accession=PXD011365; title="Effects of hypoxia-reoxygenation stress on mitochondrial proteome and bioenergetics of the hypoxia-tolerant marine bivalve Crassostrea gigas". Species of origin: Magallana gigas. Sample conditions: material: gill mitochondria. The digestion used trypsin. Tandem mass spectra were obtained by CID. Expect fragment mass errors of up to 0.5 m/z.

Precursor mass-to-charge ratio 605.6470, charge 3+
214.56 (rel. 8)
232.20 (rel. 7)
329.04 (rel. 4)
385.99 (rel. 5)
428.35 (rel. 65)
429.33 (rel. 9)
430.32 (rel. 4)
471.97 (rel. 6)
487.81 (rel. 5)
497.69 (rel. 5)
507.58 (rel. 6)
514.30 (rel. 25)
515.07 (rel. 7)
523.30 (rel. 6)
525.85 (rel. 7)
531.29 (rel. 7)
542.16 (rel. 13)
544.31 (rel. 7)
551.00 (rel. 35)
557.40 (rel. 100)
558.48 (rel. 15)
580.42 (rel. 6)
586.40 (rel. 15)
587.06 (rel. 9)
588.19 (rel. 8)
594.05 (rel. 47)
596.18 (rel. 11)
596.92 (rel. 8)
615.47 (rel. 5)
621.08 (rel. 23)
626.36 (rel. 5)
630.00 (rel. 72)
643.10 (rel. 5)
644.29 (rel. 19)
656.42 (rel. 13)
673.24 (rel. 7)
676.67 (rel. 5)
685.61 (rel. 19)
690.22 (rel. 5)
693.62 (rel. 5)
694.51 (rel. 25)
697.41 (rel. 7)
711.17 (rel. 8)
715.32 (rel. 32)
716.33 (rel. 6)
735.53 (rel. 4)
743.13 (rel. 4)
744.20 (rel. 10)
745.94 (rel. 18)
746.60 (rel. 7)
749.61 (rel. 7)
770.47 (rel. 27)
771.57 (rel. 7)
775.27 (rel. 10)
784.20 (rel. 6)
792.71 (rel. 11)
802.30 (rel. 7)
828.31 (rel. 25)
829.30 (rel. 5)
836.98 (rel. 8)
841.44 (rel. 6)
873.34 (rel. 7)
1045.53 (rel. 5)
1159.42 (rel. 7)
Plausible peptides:
* AAADTTLASATANVEPVGR (99%)
Chemical formula: C75H127N23O29; Precursor error: +1.2 ppm; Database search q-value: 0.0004; Organism: Magallana gigas; Neutral mass: 1813.919 Da; Residues whose order the peaks leave open: A3-D4, G18-R19
Identified fragments: y2 at 232.20, y4 at 428.35, y5 at 557.40, y6 at 656.42, y7 at 770.47, y8 at 841.44, y9 2+ at 471.97, y11 2+ at 551.00, y12 2+ at 586.40, y13 2+ at 643.10, y14 2+ at 693.62, y15 2+ at 744.20, y17 2+ at 836.98, b6 at 531.29, b7 at 644.29, b8 at 715.32, b9 at 802.30, b10 at 873.34, b11 2+ at 487.81, b12 at 1045.53, b12 2+ at 523.30, b13 2+ at 580.42, b14 2+ at 630.00, b15 2+ at 694.51, b16 2+ at 743.13, b7-H2O at 626.36, b8-H2O at 697.41, b14-H2O 2+ at 621.08, b15-H2O 2+ at 685.61, b12-H2O 2+ or b6-NH3 at 514.30, b17 2+ or y16-H2O 2+ at 792.71, y4 iso1 at 429.33, y5 iso1 at 558.48, b8 iso1 at 716.33, y7 iso1 at 771.57